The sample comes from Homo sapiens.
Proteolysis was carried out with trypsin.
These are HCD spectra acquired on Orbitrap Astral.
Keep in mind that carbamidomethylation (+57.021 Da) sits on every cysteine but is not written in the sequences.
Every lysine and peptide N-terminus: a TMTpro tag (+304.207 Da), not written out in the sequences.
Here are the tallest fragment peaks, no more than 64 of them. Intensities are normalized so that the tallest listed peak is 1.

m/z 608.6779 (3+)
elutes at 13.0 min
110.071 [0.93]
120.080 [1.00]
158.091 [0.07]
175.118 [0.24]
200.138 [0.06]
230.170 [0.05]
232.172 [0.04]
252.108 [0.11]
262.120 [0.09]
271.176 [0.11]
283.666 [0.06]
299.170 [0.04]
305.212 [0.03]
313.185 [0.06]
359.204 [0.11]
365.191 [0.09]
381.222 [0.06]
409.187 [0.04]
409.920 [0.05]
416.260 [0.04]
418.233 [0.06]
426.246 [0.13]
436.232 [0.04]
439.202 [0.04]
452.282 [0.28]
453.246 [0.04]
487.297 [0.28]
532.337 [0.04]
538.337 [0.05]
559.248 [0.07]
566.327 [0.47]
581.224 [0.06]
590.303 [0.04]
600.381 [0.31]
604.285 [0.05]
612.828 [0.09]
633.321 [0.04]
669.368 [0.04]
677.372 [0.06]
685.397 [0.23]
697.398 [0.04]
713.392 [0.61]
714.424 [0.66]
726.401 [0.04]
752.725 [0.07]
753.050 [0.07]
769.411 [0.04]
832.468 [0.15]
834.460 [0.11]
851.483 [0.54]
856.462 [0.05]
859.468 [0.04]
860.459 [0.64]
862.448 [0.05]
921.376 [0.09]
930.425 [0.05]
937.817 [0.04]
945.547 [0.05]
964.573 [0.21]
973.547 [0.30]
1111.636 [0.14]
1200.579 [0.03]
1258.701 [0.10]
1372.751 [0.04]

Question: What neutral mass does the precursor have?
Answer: Take the m/z, subtract 1.00728, multiply what remains by 3, and you get 1823.012 Da.

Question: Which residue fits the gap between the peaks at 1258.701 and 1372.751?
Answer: Spacing 114.050 -> asparagine (N), residue mass 114.043.

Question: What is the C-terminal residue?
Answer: That is arginine (R).

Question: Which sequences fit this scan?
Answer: FNFFIHNLAQLR (near certain)

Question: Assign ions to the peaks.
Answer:
175.118,y1
416.260,y3
487.297,y4
600.381,y5
714.424,y6
851.483,y7
426.246,y7++
964.573,y8
1111.636,y9
1258.701,y10
1372.751,y11
452.282,b1
566.327,b2
713.392,b3
860.459,b4
973.547,b5
612.828,b7++
669.368,b8++
158.091,y1-NH3
271.176,y2-NH3
697.398,y6-NH3
834.460,y7-NH3
685.397,a3
832.468,a4
945.547,a5
252.108,internal HN
262.120,internal NF
299.170,internal NLA
313.185,internal LAQ
365.191,internal IHN
409.187,internal NFF
436.232,internal HNLA
110.071,imm(H)
120.080,imm(F)
305.212,intact tag

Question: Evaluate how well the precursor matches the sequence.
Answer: Taking 608.6795 as the calculated m/z, the error equals -2.7 ppm.

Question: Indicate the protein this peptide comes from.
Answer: Phosphatidylinositol 4-phosphate 3-kinase C2 domain-containing subunit alpha (PIK3C2A, O00443), residues 1386 to 1397.